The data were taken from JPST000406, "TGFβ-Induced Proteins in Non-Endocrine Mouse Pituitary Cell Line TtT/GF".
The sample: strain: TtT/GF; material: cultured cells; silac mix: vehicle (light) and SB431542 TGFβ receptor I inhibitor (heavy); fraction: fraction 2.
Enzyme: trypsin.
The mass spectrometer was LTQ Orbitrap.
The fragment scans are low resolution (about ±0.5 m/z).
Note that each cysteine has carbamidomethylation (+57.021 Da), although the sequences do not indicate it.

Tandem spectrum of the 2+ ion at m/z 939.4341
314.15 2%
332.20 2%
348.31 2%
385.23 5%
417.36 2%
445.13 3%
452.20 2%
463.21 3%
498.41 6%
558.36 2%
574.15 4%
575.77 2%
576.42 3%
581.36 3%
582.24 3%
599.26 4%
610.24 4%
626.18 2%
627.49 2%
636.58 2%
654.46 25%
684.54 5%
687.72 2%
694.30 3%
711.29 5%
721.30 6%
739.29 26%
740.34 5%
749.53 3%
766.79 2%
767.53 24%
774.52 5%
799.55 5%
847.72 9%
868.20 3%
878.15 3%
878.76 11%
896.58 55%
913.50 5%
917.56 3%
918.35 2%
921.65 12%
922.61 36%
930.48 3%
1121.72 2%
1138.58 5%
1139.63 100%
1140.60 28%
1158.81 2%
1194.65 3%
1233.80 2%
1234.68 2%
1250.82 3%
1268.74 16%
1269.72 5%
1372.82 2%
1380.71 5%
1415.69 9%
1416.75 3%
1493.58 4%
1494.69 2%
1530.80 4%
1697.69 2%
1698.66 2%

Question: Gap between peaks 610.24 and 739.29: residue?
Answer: The residue matching the gap of 129.05 is glutamate (E), residue mass 129.04.

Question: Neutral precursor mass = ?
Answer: 1876.854 Da, where the mass equals 2 times (m/z − 1.00728).

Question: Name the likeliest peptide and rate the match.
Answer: ALYDFEPENDGELGFR(+6)
Probability: 0.99

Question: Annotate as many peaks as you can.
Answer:
1139.63	y_10
896.58	y_8-NH3
1140.60	y_10 isotope
739.29	b_6
1268.74	y_11
847.72	y_14(2+)
1415.69	y_12
498.41	y_4
721.30	b_6-H2O
385.23	y_3
913.50	y_8
684.54	y_6
1380.71	b_12
1269.72	y_11 isotope
740.34	b_6 isotope
711.29	a_6
799.55	y_7
1530.80	y_13
1493.58	b_13
610.24	b_5
930.48	precursor-H2O(2+)
1194.65	b_10
445.13	b_4-H2O
1416.75	y_12 isotope
463.21	b_4
1494.69	b_13 isotope
627.49	y_5
1234.68	b_11-NH3
1121.72	y_10-H2O
1697.69	b_15
348.31	b_3
1698.66	b_15 isotope

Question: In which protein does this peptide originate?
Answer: Endophilin-A2 (Sh3gl1, Q62419), residues 313 to 328.

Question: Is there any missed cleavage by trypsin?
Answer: No missed sites.

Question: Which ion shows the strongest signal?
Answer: The peak at m/z 1139.63 is the ion y_10, which here means the last 10 residues (PENDGELGFR), charge 1+.

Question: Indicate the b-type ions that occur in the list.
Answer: b3, b4, b5, b6, b10, b12, b13 and b15.